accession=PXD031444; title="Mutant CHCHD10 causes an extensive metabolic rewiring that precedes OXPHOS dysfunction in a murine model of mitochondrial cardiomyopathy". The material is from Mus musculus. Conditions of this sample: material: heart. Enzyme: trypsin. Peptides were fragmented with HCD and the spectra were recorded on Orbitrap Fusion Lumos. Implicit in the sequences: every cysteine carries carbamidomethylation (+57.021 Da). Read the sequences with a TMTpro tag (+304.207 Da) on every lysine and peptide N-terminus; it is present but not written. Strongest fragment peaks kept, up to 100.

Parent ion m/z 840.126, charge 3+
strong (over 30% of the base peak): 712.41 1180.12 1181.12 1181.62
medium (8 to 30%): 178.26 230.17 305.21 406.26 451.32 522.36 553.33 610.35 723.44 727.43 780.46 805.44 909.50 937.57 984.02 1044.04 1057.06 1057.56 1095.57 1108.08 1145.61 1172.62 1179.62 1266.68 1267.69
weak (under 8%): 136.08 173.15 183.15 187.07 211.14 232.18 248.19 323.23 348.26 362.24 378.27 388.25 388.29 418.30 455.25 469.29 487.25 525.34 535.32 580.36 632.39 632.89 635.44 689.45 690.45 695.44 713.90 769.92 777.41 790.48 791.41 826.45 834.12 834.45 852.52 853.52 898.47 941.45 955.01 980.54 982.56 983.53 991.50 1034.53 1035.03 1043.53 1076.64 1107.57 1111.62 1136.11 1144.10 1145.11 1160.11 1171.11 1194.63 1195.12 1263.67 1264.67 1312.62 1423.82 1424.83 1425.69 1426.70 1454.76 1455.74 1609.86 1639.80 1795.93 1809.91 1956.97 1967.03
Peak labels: 451.32 y1+ | 580.36 y2+ | 727.43 y3+ | 937.57 y5+ | 469.29 y5++ | 632.39 y8++ | 1423.82 y9+ | 712.41 y9++ | 769.92 y10++ | 1609.86 y11+ | 805.44 y11++ | 1795.93 y13+ | 898.47 y13++ | 955.01 y14++ | 983.53 y15++ | 1057.06 y16++ | 406.26 b1+ | 553.33 b2+ | 610.35 b3+ | 723.44 b4+ | 780.46 b5+ | 909.50 b6+ | 980.54 b7+ | 1095.57 b8+ | 1312.62 b10+ | 1425.69 b11+ | 791.41 b12++ | 1034.53 b16++ | 1076.64 y6-NH3+ | 535.32 b2-H2O+ | 378.27 a1+ | 525.34 a2+ | 695.44 a4+ | 834.12 prec-H2O+++ | 834.45 prec-NH3+++ | 487.25 internal CGLR | 305.21 cleaved tag | 632.89 y8++ isotope | 984.02 y15++ isotope | 1035.03 b16++ isotope | 1057.56 y16++ isotope | 1424.83 y9+ isotope | 1426.70 b11+ isotope
Sequences that fit:
#1 TFGLGEADCGLRPLFEK, 99%
Formula: C101[13C]14H182N24[15N]4O32S
Monoisotopic mass: 2517.3547 Da
Share of listed intensity explained: 46%
Cleavages seen: 15 of 16
Taxon: Mus musculus
Measured neutral mass: 2517.356 Da
Residues whose order the peaks leave open: P13-L14